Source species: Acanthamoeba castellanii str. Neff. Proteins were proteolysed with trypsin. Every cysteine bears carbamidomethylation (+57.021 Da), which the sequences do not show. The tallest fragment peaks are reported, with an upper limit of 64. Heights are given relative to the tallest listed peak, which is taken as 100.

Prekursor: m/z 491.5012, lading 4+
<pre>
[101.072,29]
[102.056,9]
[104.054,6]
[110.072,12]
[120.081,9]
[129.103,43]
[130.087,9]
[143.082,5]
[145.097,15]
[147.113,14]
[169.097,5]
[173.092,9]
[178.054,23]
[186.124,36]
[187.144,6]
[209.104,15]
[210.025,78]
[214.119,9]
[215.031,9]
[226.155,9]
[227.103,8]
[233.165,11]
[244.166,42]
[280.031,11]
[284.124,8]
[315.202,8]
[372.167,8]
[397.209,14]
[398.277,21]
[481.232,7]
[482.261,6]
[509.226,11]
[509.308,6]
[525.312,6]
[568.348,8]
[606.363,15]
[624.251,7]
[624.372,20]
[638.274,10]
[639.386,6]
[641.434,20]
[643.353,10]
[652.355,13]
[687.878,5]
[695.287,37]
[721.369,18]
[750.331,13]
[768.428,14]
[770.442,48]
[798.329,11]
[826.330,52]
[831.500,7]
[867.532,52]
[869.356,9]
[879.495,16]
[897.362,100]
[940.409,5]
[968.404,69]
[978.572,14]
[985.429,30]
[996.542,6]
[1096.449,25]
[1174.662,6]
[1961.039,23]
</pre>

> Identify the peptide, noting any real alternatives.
{"AHYHEGMAAQPEGLKVPK": 0.99}

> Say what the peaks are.
897.362 is b8; 968.404 is b9; 826.330 is b7; 867.532 is y8; 129.103 is y1-H2O; 244.166 is y2; 695.287 is b6; 101.072 is Q immonium; 1096.449 is b10; 398.277 is internal GLKV; 641.434 is y6; 624.372 is internal PEGLKV; 209.104 is b2; 147.113 is y1; 397.209 is internal PEGL; 978.572 is y9-NH3; 110.072 is H immonium; 509.226 is b4; 638.274 is b5; 102.056 is E immonium; 226.155 is y2-H2O; 130.087 is y1-NH3; 372.167 is b3; 227.103 is internal PE; 284.124 is internal PEG; 481.232 is a4; 104.054 is M immonium; 940.409 is a9; 143.082 is internal AA

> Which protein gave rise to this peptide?
Uncharacterized protein (ACA1_290870, L8HI94), residues 110 to 127.

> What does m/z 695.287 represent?
m/z 695.287 = b6; the first 6 residues (AHYHEG), charge 1+.

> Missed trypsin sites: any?
Yes, 1; the enzyme did not cut after K15.